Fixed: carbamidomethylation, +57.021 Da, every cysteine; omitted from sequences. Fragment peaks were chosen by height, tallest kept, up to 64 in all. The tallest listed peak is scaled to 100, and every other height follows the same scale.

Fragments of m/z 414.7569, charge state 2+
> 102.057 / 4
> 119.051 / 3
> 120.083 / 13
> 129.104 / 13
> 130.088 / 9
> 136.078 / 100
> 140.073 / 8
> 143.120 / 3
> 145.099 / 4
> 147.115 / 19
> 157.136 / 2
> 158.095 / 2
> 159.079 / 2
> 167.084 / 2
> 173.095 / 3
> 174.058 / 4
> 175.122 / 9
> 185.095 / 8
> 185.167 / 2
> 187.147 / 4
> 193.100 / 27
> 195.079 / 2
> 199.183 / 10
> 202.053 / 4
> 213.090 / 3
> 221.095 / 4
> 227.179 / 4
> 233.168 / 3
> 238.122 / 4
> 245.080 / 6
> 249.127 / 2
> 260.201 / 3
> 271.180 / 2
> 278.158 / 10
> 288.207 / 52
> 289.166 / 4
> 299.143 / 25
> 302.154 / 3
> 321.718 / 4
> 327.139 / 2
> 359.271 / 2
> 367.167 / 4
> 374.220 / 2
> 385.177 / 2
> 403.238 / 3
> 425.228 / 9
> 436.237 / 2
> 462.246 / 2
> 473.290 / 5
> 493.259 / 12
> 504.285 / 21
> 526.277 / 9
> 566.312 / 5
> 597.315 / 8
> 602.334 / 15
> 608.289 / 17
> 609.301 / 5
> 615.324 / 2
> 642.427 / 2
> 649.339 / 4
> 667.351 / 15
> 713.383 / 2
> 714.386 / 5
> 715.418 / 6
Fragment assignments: 102.06 immonium E; 158.10 y(1)-NH3; 175.12 y(1); 199.18 a(2); 227.18 b(2); 374.22 y(3); 473.29 y(4); 602.33 y(5); 715.42 y(6)
Likeliest peptide: ILEVAQR 90%
Formula: C36H65N11O11
Calculated mass: 827.4865 Da
Precursor error: +15.4 ppm
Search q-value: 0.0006
Species: Brochothrix thermosphacta
Observed mass: 827.499 Da
Residues the ladder does not order: A5-Q6

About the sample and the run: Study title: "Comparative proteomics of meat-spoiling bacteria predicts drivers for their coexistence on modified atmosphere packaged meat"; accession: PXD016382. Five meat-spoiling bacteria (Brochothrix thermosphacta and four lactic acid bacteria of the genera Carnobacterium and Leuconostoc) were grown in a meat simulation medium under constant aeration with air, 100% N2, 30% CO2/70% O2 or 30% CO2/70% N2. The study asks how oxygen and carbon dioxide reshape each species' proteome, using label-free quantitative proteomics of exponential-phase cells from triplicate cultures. The sample was digested using trypsin. Spectra were recorded on Q Exactive HF-X using HCD fragmentation.